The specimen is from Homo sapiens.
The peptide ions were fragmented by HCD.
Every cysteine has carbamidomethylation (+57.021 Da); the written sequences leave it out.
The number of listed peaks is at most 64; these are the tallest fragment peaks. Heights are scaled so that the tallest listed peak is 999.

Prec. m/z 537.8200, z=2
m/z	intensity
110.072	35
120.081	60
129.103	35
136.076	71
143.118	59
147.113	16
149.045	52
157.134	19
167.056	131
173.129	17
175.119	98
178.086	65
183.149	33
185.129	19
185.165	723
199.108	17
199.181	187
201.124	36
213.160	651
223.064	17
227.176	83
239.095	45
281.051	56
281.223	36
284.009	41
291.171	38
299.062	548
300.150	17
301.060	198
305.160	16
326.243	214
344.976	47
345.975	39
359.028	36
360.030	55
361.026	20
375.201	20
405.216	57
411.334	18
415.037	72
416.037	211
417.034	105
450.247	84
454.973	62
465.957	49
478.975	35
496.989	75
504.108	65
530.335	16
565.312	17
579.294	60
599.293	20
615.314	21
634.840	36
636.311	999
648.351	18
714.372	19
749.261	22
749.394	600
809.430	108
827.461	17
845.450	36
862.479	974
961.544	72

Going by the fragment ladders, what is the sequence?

Converting the precursor at m/z 537.8200 (2+) to neutral mass gives 1073.625 Da.

y ions in order from the C-terminus, measured from water plus a proton (19.018):
y1 175.119: +156.101 = R
y3 450.247: +275.128 = perhaps F + Q, or K + M(+15.99) (order unknown)
y4 579.294: +129.047 = E
y5 636.311: +57.017 = G
y6 749.394: +113.083 = L/I
y7 862.479: +113.085 = L/I
y8 961.544: +99.065 = V
Step from the last y ion to MH+: 113.09 = L/I

For the b series, read from the N-terminus and start from a proton (1.007):
b2 213.160: +212.153 = perhaps L/I + V (order unknown)
b3 326.243: +113.083 = L/I

Putting the steps together: LVLLGE<275.128>R. This is not a full sequence. L stands for leucine or isoleucine, which have the same mass.

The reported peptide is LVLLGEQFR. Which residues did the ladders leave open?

QF accounts for the 275.128 gap (calc. 275.127).
Peptide mass: 1073.623 Da (calculated).

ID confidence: 99%
Interpreted peaks: 120.08 [F immonium] | 175.12 [y1] | 185.17 [a2] | 199.18 [internal LL-CO] | 213.16 [b2] | 227.18 [internal LL] | 305.16 [y2-NH3] | 326.24 [b3] | 375.20 [y6++] | 450.25 [y3] | 579.29 [y4] | 636.31 [y5] | 749.39 [y6] | 845.45 [y7-NH3] | 862.48 [y7] | 961.54 [y8]